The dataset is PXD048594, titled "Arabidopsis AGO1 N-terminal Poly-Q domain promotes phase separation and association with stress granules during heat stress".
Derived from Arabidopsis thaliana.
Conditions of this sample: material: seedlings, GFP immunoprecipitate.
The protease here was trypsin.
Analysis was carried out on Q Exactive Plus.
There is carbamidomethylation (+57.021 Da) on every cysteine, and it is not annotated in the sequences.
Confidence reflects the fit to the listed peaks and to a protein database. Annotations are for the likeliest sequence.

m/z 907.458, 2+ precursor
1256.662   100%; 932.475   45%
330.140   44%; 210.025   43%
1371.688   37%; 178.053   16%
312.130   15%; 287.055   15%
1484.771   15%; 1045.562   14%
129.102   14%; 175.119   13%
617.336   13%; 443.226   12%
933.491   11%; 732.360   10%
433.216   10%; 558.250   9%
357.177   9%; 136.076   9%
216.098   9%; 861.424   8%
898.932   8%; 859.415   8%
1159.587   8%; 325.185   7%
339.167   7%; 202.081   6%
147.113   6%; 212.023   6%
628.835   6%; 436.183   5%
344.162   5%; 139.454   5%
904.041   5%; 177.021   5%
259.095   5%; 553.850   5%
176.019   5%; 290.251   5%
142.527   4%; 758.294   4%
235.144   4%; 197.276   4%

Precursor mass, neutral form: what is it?
1812.901 Da [(m/z − 1.00728) × 2].

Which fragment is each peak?
175.119 -> y1; 433.216 -> y4; 617.336 -> y6; 732.360 -> y7; 932.475 -> y9; 1045.562 -> y10; 1159.587 -> y11; 1256.662 -> y12; 628.835 -> y12++; 1371.688 -> y13; 1484.771 -> y14; 202.081 -> b2; 330.140 -> b3; 443.226 -> b4; 558.250 -> b5; 312.130 -> b3-H2O; 898.932 -> precursor-NH3++; 216.098 -> SQ internal; 325.185 -> PNI internal; 357.177 -> QID internal

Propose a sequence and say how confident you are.
NSQIDPNISLDALSGNR (0.99)